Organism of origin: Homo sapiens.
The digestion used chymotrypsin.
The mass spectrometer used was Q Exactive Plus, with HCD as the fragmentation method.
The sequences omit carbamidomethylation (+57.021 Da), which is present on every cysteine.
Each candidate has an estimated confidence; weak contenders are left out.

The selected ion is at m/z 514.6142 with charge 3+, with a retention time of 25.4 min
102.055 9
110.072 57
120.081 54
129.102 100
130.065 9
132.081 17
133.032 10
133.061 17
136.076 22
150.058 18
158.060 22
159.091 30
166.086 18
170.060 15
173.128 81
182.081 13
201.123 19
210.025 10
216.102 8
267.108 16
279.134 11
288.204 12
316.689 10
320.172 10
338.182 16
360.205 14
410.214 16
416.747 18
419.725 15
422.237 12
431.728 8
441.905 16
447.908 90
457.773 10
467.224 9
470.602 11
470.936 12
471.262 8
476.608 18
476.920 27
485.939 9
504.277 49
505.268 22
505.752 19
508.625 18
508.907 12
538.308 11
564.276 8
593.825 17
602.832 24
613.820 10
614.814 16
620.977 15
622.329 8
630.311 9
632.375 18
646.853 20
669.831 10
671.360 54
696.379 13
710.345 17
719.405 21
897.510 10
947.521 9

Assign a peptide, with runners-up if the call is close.
SLHEKDLSKTDRL
Probability: 99%
Also possible: none

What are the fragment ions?
102.055 [immonium E], 110.072 [immonium H], 173.128 [a2], 201.123 [b2], 288.204 [y2], 316.689 [y5²⁺], 320.172 [b3-H2O], 338.182 [b3], 360.205 [y6²⁺], 416.747 [y7²⁺], 447.908 [y11³⁺], 467.224 [b4], 504.277 [y4], 538.308 [y9²⁺], 593.825 [y10-H2O²⁺], 602.832 [y10²⁺], 632.375 [y5], 671.360 [y11²⁺], 710.345 [b6], 719.405 [y6], 947.521 [y8]